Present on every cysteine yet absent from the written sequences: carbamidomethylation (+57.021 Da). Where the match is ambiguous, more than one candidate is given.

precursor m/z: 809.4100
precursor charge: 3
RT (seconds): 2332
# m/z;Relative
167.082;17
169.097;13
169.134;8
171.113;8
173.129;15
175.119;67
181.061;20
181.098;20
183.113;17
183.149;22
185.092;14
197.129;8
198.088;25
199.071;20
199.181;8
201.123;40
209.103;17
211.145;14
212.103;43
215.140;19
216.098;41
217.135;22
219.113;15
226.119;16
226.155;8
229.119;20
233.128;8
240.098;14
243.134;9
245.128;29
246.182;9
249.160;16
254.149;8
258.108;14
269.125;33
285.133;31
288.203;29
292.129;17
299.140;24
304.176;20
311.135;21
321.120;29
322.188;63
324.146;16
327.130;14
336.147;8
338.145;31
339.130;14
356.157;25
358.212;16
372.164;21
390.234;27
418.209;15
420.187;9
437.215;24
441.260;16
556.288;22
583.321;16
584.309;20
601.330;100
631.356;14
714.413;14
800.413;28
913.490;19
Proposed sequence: LAHFSPFLYYQSQELPNGSVK as its M+1 isotope, 75%; or LAHFSPFLYYQ(deam)SQELPNGSVK, 5%; or LAHFSPFLYYQSQ(deam)ELPNGSVK, 5%
Labelled peaks, taking the likeliest candidate: [(246.182, "y2"), (269.125, "PNG internal"), (304.176, "b3-H2O"), (322.188, "b3"), (356.157, "PNGS internal"), (358.212, "PFL internal"), (372.164, "HFS internal"), (390.234, "y4"), (556.288, "b5"), (583.321, "y6-H2O"), (584.309, "y6-NH3"), (601.330, "y6"), (714.413, "y7"), (800.413, "b7"), (913.490, "b8")]

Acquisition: The analysed material came from Homo sapiens. Urinary exosomes isolated from human urine; proteins digested, peptides fractionated for deep proteome analysis; ubiquitin-remnant (K-GG) peptides enriched by immunoprecipitation; LC-MS/MS on Q Exactive. Conditions of this sample: material: urinary exosomes. Proteolysis: trypsin. Fragmentation by HCD.